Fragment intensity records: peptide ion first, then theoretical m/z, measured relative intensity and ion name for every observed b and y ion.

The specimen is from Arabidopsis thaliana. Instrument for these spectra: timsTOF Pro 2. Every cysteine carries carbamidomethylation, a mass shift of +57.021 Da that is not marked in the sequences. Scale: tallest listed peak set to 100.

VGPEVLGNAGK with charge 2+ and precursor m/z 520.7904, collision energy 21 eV
383.193	42	b4
446.236	44	y5
559.320	100	y6
595.345	45	b6
658.388	53	y7
787.431	45	y8
884.484	68	y9
941.505	52	y10

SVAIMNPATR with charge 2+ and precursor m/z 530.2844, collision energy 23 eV
258.145	41	b3
371.229	73	b4
444.257	58	y4
558.299	86	y5
689.340	66	y6
802.424	100	y7
873.461	74	y8

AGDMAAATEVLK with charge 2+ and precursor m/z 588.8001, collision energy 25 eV
446.170	34	b5
517.208	100	b6
589.356	68	y5
660.393	64	y6
731.430	71	y7
802.467	74	y8
917.403	33	b10
933.507	26	y9
1048.534	71	y10

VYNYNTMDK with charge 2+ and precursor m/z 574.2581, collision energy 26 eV
263.139	100	b2
494.228	33	y4
608.271	89	y5
771.334	51	y6
885.377	60	y7
886.376	24	b7
1048.440	39	y8

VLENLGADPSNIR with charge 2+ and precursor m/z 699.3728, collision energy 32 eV
489.278	49	y4
569.329	78	b5
586.331	85	y5
697.388	15	b7
701.358	17	y6
812.415	40	b8
829.416	100	y8
942.500	15	y9
1056.543	37	y10
1185.586	52	y11

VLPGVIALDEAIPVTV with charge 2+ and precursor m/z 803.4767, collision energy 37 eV
318.202	99	y3
367.234	63	b4
415.255	93	y4
650.424	86	b7
763.508	68	b8
1007.577	100	b10
1078.614	60	b11
1191.698	88	b12
1387.820	9	b14

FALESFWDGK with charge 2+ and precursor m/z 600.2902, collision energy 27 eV
219.113	9	b2
332.197	96	b3
461.239	85	b4
505.241	100	y4
652.309	90	y5
739.341	66	y6
868.384	26	y7
981.468	79	y8
1052.505	98	y9
1053.468	86	b9

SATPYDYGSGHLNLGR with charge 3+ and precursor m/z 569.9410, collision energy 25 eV
537.278	67	y10 2+
572.352	86	y5
594.791	100	y11 2+
676.323	70	y12 2+
709.410	53	y6
724.849	83	y13 2+
766.432	31	y7
767.352	30	b15 2+
910.485	60	y9

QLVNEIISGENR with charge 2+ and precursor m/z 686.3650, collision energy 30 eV
242.150	75	b2
289.162	91	y2
341.218	67	b3
455.261	36	b4
475.226	42	y4
562.258	100	y5
675.342	66	y6
697.388	42	b6
788.426	40	y7
810.472	50	b7
917.469	56	y8
1031.512	53	y9
1130.580	72	y10

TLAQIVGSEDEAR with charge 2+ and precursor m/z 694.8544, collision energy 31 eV
286.176	57	b3
414.235	39	b4
490.226	57	y4
527.319	47	b5
619.268	30	y5
626.387	22	b6
706.300	27	y6
763.322	95	y7
862.390	100	y8
975.474	43	y9
1103.533	26	y10
1174.570	59	y11

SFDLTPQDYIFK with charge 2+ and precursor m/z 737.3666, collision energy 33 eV
235.108	51	b2
350.135	100	b3
463.219	41	b4
564.266	49	b5
570.329	24	y4
685.356	27	y5
813.414	50	y6
910.467	62	y7
1011.515	5	y8
1124.599	53	y9
1239.626	29	y10
1327.620	22	b11

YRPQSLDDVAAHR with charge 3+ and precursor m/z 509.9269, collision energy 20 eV
316.661	42	b5 2+
430.717	23	b7 2+
454.252	44	y4
488.230	55	b8 2+
545.283	10	b4
553.320	44	y5
604.805	100	y11 2+
632.315	46	b5
668.347	25	y6
783.374	5	y7
860.426	29	b7
896.458	60	y8
975.453	44	b8

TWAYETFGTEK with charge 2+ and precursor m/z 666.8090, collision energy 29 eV
288.134	83	b2
359.171	100	b3
377.203	53	y3
434.225	36	y4
682.341	33	y6
811.383	61	y7
974.447	6	y8
1045.484	40	y9
1231.563	97	y10